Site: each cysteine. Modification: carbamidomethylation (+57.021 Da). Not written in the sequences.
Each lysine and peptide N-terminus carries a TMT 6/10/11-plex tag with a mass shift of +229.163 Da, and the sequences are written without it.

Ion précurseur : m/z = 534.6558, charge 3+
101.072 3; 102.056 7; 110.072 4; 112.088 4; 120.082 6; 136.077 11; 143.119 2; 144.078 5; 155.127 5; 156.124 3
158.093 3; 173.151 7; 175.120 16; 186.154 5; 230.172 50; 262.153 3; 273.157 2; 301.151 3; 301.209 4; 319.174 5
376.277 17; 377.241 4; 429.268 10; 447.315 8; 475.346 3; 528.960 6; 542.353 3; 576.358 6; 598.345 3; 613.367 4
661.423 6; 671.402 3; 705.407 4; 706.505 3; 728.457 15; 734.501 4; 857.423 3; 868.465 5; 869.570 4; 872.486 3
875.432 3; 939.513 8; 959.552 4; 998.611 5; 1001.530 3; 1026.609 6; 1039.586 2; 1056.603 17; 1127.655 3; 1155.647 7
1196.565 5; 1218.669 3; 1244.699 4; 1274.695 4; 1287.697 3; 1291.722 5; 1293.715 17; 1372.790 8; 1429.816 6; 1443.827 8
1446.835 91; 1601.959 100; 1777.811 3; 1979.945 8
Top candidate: FKYEEAK
Posterior probability: 0.99
Modified residues: only the fixed ones
Monoisotopic mass: 1600.9433 Da
Precursor mass error: +1.4 ppm
Backbone bonds with an ion: 6 of 6
Protein: Translation initiation factor IF-3 (infC, A0AAE5ZCV1)
Organism: Cupriavidus necator
Order taken from the database: none
Ion assignments: 1601.959 -> prec; 230.172 -> intact tag; 376.277 -> y1; 136.077 -> Imm-Y; 447.315 -> y2; 102.056 -> Imm-E; 1155.647 -> b5; 1026.609 -> b4; 120.082 -> Imm-F; 576.358 -> y3; 868.465 -> y5; 998.611 -> a4; 734.501 -> b2; 613.367 -> y6(2+); 377.241 -> b1; 869.570 -> a3; 705.407 -> y4; 706.505 -> a2; 1127.655 -> a5

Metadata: Source organism: Cupriavidus necator H16. Conditions of this sample: strain: H16; material: cells. The proteins had been digested by trypsin. What were the spectra measured on? Q Exactive. Fragments with a clear isotope pattern were recalculated as singly charged ions.